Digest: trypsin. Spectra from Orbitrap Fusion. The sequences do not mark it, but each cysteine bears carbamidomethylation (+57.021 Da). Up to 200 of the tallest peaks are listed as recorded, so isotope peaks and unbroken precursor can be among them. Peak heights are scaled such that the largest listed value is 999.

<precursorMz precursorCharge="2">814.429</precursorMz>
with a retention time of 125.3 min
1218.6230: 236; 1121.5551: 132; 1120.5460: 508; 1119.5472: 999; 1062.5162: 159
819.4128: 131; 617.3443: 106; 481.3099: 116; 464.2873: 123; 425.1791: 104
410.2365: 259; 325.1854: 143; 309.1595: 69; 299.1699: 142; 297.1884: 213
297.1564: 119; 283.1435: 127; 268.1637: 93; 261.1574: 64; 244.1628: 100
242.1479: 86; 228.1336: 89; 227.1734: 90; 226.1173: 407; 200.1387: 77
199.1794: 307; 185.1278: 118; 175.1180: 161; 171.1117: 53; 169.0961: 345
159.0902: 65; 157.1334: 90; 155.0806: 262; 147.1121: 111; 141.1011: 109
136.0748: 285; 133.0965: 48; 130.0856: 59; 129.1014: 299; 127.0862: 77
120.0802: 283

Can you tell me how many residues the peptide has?
Residues: 17.

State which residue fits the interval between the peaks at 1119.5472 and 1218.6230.
Spacing 99.0758 -> valine (V), residue mass 99.0684.

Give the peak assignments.
147.1121 = y1+ +K | 617.3443 = y5+ | 819.4128 = y7+ +SD | 1062.5162 = y10+ +GSV | 1119.5472 = y11+ +G | 1218.6230 = y12+ +V | 185.1278 = b2+ +AL | 242.1479 = b3+ +G | 410.2365 = b5+ +PA | 129.1014 = y1-H2O+ | 130.0856 = y1-NH3+ | 157.1334 = a2+ | 226.1173 = GPA internal | 228.1336 = AVG internal | 268.1637 = LGP internal | 325.1854 = GPAV internal | 1120.5460 = y11+ isotope | 1121.5551 = y11+ 2nd isotope

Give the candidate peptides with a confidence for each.
ALGPAVGGSVSDELLDK, confident, 99%

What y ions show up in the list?
y1, y5, y7, y10, y11 and y12.

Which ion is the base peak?
The peak at m/z 1119.5472 belongs to y11+, i.e. the last 11 residues (GGSVSDELLDK), charge 1+.

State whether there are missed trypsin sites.
None were missed.